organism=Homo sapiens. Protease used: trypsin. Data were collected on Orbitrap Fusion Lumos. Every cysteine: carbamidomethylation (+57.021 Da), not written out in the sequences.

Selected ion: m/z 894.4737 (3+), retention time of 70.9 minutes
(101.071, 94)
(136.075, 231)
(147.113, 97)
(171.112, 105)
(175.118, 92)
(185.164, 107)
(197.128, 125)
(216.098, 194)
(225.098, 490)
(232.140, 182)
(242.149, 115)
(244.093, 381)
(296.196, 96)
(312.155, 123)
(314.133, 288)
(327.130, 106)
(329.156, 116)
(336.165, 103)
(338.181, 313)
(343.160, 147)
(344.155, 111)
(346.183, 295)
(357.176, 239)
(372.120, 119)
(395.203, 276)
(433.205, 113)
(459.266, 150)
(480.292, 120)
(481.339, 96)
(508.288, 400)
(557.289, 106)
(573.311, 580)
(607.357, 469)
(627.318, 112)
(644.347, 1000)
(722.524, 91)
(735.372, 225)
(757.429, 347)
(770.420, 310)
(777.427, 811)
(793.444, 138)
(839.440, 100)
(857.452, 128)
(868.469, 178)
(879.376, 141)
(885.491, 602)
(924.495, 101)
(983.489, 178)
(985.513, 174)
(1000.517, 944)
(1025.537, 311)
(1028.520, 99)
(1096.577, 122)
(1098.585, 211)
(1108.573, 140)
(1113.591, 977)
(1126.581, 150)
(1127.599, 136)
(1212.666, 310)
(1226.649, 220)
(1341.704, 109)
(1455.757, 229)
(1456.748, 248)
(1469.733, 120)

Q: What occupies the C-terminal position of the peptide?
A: Arginine (R)

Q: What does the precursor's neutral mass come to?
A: 2680.399 Da, the result of (m/z minus 1.00728) times 3.

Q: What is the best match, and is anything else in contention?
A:
#1 SHIGLVYSQQINEVLDQLANLNGR 99%

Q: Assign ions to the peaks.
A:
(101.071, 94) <imm(Q)>
(136.075, 231) <imm(Y)>
(147.113, 97) <unassigned>
(171.112, 105) <internal IG>
(175.118, 92) <y1>
(185.164, 107) <unassigned>
(197.128, 125) <unassigned>
(216.098, 194) <internal SQ>
(225.098, 490) <b2>
(232.140, 182) <y2>
(242.149, 115) <internal QI>
(244.093, 381) <internal NE>
(296.196, 96) <unassigned>
(312.155, 123) <unassigned>
(314.133, 288) <unassigned>
(327.130, 106) <unassigned>
(329.156, 116) <y3-NH3>
(336.165, 103) <unassigned>
(338.181, 313) <b3>
(343.160, 147) <internal NEV>
(344.155, 111) <internal SQQ>
(346.183, 295) <y3>
(357.176, 239) <internal INE>
(372.120, 119) <unassigned>
(395.203, 276) <b4>
(433.205, 113) <unassigned>
(459.266, 150) <y4>
(480.292, 120) <a5>
(481.339, 96) <unassigned>
(508.288, 400) <b5>
(557.289, 106) <b10++>
(573.311, 580) <y5>
(607.357, 469) <b6>
(627.318, 112) <y6-NH3>
(644.347, 1000) <y6>
(722.524, 91) <unassigned>
(735.372, 225) <b13++>
(757.429, 347) <y7>
(770.420, 310) <b7>
(777.427, 811) <unassigned>
(793.444, 138) <unassigned>
(839.440, 100) <b8-H2O>
(857.452, 128) <b8>
(868.469, 178) <y8-NH3>
(879.376, 141) <unassigned>
(885.491, 602) <y8>
(924.495, 101) <unassigned>
(983.489, 178) <y9-NH3>
(985.513, 174) <b9>
(1000.517, 944) <y9>
(1025.537, 311) <unassigned>
(1028.520, 99) <unassigned>
(1096.577, 122) <y10-NH3>
(1098.585, 211) <unassigned>
(1108.573, 140) <unassigned>
(1113.591, 977) <unassigned>
(1126.581, 150) <unassigned>
(1127.599, 136) <unassigned>
(1212.666, 310) <y11>
(1226.649, 220) <b11>
(1341.704, 109) <y12>
(1455.757, 229) <y13>
(1456.748, 248) <y13 13C>
(1469.733, 120) <b13>

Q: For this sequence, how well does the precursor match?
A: theoretical_mz=894.4717; error=+2.2 ppm.